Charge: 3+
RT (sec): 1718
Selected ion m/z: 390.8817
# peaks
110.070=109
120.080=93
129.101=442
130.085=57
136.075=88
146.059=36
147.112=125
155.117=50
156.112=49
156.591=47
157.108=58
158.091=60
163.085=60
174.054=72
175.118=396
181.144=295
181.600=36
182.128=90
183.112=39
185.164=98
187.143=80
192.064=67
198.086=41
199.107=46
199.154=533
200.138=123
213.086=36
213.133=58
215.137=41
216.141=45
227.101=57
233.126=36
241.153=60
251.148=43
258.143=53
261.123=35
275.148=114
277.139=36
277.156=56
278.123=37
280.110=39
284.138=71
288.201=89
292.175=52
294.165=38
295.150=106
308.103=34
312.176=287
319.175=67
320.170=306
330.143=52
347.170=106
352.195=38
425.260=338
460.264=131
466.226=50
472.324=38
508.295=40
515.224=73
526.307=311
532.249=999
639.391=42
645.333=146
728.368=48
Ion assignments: 175.12 y1; 312.18 y2; 156.59 y2++; 425.26 y3; 213.13 y3++; 526.31 y4; 639.39 y5; 320.17 b2; 532.25 b4; 645.33 b5; 157.11 y1-H2O; 158.09 y1-NH3; 294.17 y2-H2O; 295.15 y2-NH3; 508.30 y4-H2O; 515.22 b4-NH3; 728.37 b6-H2O; 292.18 a2; 187.14 int LT-CO; 213.09 int PD; 215.14 int LT; 233.13 int YP-CO; 251.15 int LH; 261.12 int YP; 352.20 int TLH; 110.07 imm(H); 136.08 imm(Y)
Best hit: RYPDLTLHR, 99%
Modifications: none
Calculated mass: 1169.6305 Da
Precursor mass error: -6.2 ppm
Share of listed intensity explained: 53%
Bonds covered: 6 of 8
Observed mass: 1169.623 Da
Residues the ladder does not order: R1-Y2, P3-D4

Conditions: Digestion protease: trypsin. Spectra from Orbitrap Fusion Lumos, fragmentation method HCD.